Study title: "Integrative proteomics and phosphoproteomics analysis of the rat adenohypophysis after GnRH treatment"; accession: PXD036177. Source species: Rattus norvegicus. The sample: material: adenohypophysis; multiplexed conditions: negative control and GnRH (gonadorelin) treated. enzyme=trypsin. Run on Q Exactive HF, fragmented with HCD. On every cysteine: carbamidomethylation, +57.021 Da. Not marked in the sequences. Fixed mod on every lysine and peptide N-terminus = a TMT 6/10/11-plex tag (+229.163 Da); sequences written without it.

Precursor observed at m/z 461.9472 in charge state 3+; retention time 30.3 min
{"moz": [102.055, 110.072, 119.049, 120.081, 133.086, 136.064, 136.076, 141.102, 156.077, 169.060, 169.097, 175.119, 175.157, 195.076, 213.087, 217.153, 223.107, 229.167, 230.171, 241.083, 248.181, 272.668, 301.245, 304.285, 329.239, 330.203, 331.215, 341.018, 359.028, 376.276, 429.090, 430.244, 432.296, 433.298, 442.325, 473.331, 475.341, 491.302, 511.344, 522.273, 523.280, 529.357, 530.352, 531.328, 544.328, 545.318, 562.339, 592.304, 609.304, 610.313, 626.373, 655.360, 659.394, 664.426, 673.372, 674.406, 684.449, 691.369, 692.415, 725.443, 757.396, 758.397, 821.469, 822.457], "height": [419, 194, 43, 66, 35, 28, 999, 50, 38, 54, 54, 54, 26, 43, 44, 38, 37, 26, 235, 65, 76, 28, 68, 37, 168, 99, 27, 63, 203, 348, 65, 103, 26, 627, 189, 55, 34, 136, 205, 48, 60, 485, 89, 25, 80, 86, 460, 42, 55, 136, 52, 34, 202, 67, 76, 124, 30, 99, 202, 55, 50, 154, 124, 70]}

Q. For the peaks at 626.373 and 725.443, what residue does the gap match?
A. A residue mass of 99.068, that of valine (V), matches the observed gap of 99.070.

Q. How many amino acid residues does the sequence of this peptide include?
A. It contains 9 residues.

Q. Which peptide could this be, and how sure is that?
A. AEVPVPADK
Estimated probability: 99%

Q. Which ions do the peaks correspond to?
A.
immonium E	102.055
whole tag	230.171
y3-H2O^2+	272.668
y4^2+	330.203
y1	376.276
b2	430.244
y2	491.302
y3-H2O	544.328
y3-NH3	545.318
y3	562.339
b4	626.373
y4	659.394
p^2+	692.415
b5	725.443

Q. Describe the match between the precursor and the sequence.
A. m/z (calc) = 461.9464; error = +1.6 ppm.

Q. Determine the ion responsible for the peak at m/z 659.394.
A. The signal at m/z 659.394 corresponds to y4, namely the last 4 residues (PADK), charge 1+.

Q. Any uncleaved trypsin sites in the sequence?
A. No.